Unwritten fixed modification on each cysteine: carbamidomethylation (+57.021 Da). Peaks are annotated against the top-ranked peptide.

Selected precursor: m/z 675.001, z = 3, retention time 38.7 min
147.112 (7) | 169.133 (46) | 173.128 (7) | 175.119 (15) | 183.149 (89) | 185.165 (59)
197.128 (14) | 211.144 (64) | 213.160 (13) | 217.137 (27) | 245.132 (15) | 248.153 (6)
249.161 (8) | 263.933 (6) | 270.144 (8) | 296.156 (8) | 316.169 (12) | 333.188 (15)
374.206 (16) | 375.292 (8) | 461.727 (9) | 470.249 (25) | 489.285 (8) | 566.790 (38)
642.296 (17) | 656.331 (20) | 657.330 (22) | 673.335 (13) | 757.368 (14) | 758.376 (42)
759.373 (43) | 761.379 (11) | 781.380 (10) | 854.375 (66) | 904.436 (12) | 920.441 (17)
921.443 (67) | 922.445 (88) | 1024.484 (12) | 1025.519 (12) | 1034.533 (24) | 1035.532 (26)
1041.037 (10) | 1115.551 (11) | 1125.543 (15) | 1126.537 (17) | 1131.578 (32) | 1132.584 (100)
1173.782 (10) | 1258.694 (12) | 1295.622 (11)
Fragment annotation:
y1 175.119
a2 217.137
b2 245.132
b3 316.169
y5 642.296
y15-NH3++ 781.380
y7 854.375
y9 1024.484
Interpretation: LMAEPVSGITAVPDEHNSR [fairly high]
Formula: C85H139N25O30S
Cleavages seen: 6 of 18
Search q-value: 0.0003
Source protein: UBC core domain-containing protein (RRG08_028438, A0AAE1AU14)
Position in protein: 15-33
Protein's organism: Elysia crispata
Observed mass: 2021.981 Da

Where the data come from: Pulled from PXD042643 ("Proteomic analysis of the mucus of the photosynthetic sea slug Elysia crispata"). The sample is from Elysia crispata. Conditions of this sample: material: mucus; time: adult. Digest: trypsin. MS2 spectra: HCD, acquired on Q Exactive.